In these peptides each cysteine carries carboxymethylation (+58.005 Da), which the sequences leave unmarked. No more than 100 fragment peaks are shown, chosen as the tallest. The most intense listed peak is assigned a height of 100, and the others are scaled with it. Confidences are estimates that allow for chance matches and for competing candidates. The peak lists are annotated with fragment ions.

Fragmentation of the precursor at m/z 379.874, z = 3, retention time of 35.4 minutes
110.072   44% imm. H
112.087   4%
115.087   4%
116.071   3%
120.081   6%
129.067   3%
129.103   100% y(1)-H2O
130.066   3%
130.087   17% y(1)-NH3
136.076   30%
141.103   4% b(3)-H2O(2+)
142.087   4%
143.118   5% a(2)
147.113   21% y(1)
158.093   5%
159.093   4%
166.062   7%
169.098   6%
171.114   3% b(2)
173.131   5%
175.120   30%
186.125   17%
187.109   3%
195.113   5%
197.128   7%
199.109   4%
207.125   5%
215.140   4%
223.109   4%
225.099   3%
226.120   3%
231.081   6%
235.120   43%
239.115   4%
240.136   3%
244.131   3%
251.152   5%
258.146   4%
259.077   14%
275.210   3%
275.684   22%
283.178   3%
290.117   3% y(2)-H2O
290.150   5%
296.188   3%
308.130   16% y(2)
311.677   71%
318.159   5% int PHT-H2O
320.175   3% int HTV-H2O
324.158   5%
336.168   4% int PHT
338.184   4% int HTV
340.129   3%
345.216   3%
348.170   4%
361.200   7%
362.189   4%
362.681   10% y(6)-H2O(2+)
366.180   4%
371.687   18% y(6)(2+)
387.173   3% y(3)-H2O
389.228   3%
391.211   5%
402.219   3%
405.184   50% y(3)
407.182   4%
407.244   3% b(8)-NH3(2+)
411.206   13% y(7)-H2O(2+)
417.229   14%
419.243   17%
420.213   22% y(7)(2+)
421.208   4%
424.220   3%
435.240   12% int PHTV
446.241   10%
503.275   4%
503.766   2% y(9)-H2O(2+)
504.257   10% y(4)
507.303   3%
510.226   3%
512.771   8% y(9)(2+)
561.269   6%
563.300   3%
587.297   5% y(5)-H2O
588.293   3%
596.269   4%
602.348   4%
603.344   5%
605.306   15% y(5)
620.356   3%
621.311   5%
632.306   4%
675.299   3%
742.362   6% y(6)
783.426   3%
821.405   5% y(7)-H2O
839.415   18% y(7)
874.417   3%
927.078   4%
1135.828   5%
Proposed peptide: IGKPHTVPCK (99%)
Modifications: only the fixed ones; Chemical formula: C50H84N14O14S; Calculated monoisotopic mass: 1136.6012 Da; Explained intensity: 46%; Cleavages seen: 9 of 9; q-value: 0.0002; Protein match: Small ribosomal subunit protein uS5 (RPS2, P15880); Residues: 174-183; Taxon: Homo sapiens; Observed mass: 1136.600 Da
Looks chimeric with: GKPPEADGVDR/3 at m/z 380.86, with y(1) at 175.120 | b(2) at 186.125 | b(3) at 283.178 | y(2) at 290.150 | y(4) at 446.241 | y(5) at 561.269 | y(6) at 632.306

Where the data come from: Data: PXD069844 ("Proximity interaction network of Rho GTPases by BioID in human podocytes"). Species sampled: Homo sapiens. The sample: material: immortalized podocytes, streptavidin pulldown; treatment: BioID bait Rac1; genotype: wild type. The digest was prepared with trypsin. Which instrument? Orbitrap Fusion.